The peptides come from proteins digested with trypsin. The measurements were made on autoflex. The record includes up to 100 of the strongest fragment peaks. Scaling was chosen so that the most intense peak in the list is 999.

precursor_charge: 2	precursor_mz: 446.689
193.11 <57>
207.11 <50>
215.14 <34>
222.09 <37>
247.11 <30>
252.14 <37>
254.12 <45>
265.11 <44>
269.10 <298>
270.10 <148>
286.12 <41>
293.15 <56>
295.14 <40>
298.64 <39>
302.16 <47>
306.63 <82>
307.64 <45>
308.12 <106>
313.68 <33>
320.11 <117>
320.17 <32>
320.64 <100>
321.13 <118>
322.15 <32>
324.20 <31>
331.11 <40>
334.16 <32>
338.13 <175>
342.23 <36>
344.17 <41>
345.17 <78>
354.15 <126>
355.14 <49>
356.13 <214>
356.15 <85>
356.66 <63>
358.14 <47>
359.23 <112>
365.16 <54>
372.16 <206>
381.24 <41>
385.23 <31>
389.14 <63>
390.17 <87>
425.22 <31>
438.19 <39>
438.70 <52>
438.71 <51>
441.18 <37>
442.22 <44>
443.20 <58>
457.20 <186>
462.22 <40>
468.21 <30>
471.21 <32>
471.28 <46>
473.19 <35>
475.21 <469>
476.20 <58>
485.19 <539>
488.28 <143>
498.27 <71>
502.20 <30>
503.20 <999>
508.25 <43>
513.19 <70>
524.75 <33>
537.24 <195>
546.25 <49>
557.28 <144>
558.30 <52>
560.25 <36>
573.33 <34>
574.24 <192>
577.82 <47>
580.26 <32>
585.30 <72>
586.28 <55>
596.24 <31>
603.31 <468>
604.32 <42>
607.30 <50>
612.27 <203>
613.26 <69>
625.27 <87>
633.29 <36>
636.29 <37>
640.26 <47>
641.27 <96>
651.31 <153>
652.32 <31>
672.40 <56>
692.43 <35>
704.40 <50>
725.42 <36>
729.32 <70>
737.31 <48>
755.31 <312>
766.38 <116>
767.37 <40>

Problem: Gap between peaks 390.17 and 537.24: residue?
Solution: The match is phenylalanine (F): gap 147.07, residue mass 147.07.

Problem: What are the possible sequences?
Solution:
1) HMSFHAY: high

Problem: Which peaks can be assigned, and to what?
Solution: b4 503.20 | b4-H2O 485.19 | a4 475.21 | y6 755.31 | b2 269.10 | b3 356.13 | y3-H2O 372.16 | a5 612.27 | y4 537.24 | b3-H2O 338.13 | b5²⁺ 320.64 | y3 390.17 | b6²⁺ 356.15 | internal SFHA 443.20 | y6-H2O 737.31 | b5 640.26

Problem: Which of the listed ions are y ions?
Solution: y3, y4 and y6.

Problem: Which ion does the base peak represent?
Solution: The signal at m/z 503.20 is annotated b4: the first 4 residues (HMSF), charge 1+.

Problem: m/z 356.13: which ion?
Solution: The m/z 356.13 peak is b3, meaning the first 3 residues (HMS), charge 1+.